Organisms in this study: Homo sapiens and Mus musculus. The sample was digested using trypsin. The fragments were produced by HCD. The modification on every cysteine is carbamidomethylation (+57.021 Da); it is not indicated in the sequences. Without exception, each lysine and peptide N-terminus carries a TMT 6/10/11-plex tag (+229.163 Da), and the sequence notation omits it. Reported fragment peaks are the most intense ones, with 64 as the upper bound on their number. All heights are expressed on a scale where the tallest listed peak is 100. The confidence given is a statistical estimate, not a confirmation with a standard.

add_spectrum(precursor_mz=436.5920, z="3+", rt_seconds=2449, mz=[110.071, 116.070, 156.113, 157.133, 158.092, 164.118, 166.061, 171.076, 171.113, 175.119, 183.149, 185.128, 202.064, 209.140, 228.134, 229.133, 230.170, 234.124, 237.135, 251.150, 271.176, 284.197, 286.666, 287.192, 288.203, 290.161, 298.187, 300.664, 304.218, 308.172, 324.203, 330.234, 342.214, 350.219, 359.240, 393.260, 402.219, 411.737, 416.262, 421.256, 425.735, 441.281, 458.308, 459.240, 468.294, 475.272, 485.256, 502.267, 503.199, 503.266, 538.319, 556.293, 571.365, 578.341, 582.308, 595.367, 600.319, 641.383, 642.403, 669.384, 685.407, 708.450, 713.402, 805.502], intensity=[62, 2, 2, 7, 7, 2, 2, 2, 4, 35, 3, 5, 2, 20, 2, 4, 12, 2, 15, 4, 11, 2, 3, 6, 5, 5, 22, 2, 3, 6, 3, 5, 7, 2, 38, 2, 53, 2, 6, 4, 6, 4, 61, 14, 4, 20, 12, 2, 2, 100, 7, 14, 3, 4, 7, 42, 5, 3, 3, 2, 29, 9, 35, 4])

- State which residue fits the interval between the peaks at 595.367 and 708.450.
  gap=113.083; residue=leucine or isoleucine (L/I); residue mass=113.084

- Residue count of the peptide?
  Peptide length = 10 residues.

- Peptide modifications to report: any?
  Nope.

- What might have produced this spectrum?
  1. GDTPLHVAIR | 99%

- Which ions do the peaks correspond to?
  175.119,y1+
288.203,y2+
359.240,y3+
458.308,y4+
595.367,y5+
298.187,y5++
708.450,y6+
805.502,y7+
287.192,b1+
402.219,b2+
503.266,b3+
600.319,b4+
713.402,b5+
425.735,b6++
475.272,b7++
158.092,y1-NH3+
271.176,y2-NH3+
342.214,y3-NH3+
441.281,y4-NH3+
578.341,y5-NH3+
485.256,b3-H2O+
582.308,b4-H2O+
685.407,a5+
157.133,internal AI-CO
171.113,internal VA
185.128,internal AI
209.140,internal HV-CO
237.135,internal HV
251.150,internal LH
284.197,internal VAI
308.172,internal HVA
350.219,internal LHV
421.256,internal LHVA
110.071,immonium H
230.170,tag ion

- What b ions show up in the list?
  b1, b2, b3, b4, b5, b6 and b7.